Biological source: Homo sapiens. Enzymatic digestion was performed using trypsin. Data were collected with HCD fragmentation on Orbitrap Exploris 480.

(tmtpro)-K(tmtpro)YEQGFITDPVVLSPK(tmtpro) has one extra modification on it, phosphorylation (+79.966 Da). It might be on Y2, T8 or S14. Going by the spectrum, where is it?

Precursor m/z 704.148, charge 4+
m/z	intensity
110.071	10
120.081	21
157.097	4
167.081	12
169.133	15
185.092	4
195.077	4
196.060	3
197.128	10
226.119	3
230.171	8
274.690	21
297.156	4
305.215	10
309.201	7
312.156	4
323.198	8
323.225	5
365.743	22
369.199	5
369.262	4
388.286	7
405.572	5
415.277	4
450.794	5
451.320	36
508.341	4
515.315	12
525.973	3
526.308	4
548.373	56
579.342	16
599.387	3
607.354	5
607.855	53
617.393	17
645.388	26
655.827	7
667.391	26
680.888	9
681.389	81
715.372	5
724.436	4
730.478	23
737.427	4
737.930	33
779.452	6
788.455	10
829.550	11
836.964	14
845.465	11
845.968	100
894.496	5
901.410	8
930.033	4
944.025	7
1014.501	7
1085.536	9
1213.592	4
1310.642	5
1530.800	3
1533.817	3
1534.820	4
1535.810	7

b8++ at 788.455, b9++ at 845.968 and b11++ at 944.025 can be explained by S14 but not by T8. b5++ at 607.855, b6++ at 681.389 and b9++ at 845.968 can be matched with the modification on S14, but not with it on Y2. Position of the modification: S14. Written out: (tmtpro)-K(tmtpro)YEQGFITDPVVLS(ph)PK(tmtpro).

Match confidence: confident, 99%
Peak annotations: {"imm. F": 120.081, "internal PV-CO": 169.133, "internal PV": 197.128, "y2++": 274.690, "tag ion": 305.215, "y3-H3PO4++": 309.201, "internal DPV": 312.156, "y4-H3PO4++": 365.743, "b1++": 369.262, "y5-H3PO4++": 415.277, "b2++": 450.794, "y1": 451.320, "b3++": 515.315, "y2": 548.373, "b4++": 579.342, "b5++": 607.855, "y3-H3PO4": 617.393, "b6++": 681.389, "y3": 715.372, "y4-H3PO4": 730.478, "b7++": 737.930, "b8-H2O++": 779.452, "b8++": 788.455, "y5-H3PO4": 829.550, "b9-H2O++": 836.964, "b9++": 845.968, "b10++": 894.496, "b11++": 944.025}